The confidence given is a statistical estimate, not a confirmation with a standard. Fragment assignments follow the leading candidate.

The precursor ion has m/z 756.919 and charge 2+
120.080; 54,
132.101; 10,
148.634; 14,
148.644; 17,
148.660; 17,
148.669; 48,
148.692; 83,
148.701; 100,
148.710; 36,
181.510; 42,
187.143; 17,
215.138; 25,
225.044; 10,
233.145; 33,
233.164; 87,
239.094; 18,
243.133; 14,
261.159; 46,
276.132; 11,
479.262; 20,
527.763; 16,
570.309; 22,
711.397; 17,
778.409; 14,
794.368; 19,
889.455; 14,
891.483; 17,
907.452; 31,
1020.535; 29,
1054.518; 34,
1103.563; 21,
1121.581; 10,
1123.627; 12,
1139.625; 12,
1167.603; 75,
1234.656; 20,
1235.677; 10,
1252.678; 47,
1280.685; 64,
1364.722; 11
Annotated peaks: 120.080 [immonium F]; 132.101 [y_1+]; 215.138 [y_2-H2O+]; 233.145 [y_2+]; 233.164 [a_2+]; 243.133 [int LE]; 261.159 [b_2+]; 479.262 [int LIHD]; 527.763 [b_9++]; 711.397 [y_6+]; 1054.518 [b_9+]; 1123.627 [y_10+]; 1167.603 [b_10+]; 1234.656 [y_11-H2O+]; 1252.678 [y_11+]; 1280.685 [b_11+]
Peptide matches:
1) FLEGELIHDLLTI (confidence 99%)
Modifications: none | Chemical formula: C71H113N15O21 | Monoisotopic mass: 1511.8235 Da | Explained intensity: 48% | Cleavages seen: 7 of 12 | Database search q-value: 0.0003 | Protein match: Eukaryotic translation initiation factor 3 subunit M (EIF3M, Q7L2H7) | Species: Homo sapiens | Precursor neutral mass: 1511.823 Da | Cleavage: one end was not made by the enzyme | Residues whose order the peaks leave open: F1-L2, G4-I7, H8-D9

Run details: Organism: Homo sapiens. Conditions of this sample: strain: HEK293T; material: cells; genotype: overexpression of FLAG-tagged LARS; extract: anti-FLAG affinity purification, in-gel digest of LARS band. Digestion: trypsin. Instrument of acquisition: Orbitrap Eclipse.